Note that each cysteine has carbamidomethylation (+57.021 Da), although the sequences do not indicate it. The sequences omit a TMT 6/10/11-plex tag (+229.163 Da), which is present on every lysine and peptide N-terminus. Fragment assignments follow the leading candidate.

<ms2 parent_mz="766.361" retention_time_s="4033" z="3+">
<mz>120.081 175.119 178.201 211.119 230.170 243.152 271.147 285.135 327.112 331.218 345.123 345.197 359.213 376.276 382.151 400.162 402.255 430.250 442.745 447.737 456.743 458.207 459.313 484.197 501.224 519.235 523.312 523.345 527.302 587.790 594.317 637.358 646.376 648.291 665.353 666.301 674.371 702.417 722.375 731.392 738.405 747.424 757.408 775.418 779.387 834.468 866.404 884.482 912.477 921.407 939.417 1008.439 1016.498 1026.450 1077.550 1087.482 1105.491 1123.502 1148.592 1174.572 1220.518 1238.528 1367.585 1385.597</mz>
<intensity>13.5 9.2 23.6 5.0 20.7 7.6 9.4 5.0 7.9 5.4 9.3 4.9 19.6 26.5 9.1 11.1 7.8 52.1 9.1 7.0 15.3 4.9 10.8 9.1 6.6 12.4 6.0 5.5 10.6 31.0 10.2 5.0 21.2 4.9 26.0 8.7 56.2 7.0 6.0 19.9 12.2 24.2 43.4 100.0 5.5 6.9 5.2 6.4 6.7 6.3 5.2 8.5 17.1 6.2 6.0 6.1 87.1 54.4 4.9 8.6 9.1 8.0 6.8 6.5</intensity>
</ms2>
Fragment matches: y1 (175.119), y4 (519.235), y5 (666.301), y6 (779.387), y7 (939.417), y8 (1026.450), y9 (1123.502), y10 (1238.528), y11 (1385.597), b1 (359.213), b2 (430.250), b3 (527.302), b4 (674.371), b5 (775.418), b6 (912.477), b6++ (456.743), b8 (1174.572), b8++ (587.790), y4-H2O (501.224), y8-H2O (1008.439), y9-H2O (1105.491), y10-H2O (1220.518), y11-H2O (1367.585), b5-H2O (757.408), b6-H2O++ (447.737), a1 (331.218), a2 (402.255), a4 (646.376), a5 (747.424), a6 (884.482), internal HF (285.135), internal PSC-H2O (327.112), internal PSC (345.123), internal HFD (400.162), internal PSCL (458.207), imm F (120.081), intact tag (230.170)
Rank 1: EAPFTHFDPSCLFP(+15.99)ACR
Chance of being right: 75%
Precursor neutral mass: 2296.061 Da

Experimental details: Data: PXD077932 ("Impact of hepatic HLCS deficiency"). The sample was sourced from Mus musculus. Enzyme: trypsin. MS2 spectra: HCD, acquired on Orbitrap Fusion Lumos.